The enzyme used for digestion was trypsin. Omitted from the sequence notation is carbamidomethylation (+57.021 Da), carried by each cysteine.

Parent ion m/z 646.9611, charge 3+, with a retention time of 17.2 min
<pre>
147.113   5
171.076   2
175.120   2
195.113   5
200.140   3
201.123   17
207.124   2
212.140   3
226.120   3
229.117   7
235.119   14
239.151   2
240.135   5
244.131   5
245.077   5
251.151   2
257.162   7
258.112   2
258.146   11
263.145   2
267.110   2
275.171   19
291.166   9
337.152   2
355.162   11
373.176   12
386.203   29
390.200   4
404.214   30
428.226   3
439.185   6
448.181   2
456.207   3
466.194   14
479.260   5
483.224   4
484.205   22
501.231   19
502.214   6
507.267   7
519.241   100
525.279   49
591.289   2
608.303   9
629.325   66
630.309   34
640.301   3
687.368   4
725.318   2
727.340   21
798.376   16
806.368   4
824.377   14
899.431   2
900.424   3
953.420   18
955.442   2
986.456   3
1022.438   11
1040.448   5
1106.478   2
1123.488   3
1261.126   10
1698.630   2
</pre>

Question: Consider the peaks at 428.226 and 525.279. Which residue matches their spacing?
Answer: It works out to 97.053, which fits proline (P) (residue mass 97.053).

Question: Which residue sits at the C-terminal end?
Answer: Lysine (K)

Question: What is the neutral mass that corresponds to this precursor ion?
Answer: Applying (m/z − 1.00728) × 3 yields 1937.861 Da.

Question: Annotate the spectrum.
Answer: 147.11 is y1, 201.12 is a2, 229.12 is b2, 240.14 is b4^2, 263.15 is y5^2, 291.17 is y3, 355.16 is y7-H2O^2, 428.23 is y4, 479.26 is b4, 507.27 is y5-H2O, 525.28 is y5, 608.30 is b5, 640.30 is y6, 727.34 is y7, 798.38 is y8, 806.37 is b7-H2O, 824.38 is b7, 899.43 is y9, 953.42 is b8, 986.46 is y10, 1022.44 is b9-H2O, 1040.45 is b9, 1123.49 is b10-H2O

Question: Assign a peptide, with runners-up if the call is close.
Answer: DILHESEESTASDPHSGK (confident)

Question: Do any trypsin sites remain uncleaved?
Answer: Count: 0.

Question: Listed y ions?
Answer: y1, y3, y4, y5, y6, y7, y8, y9 and y10.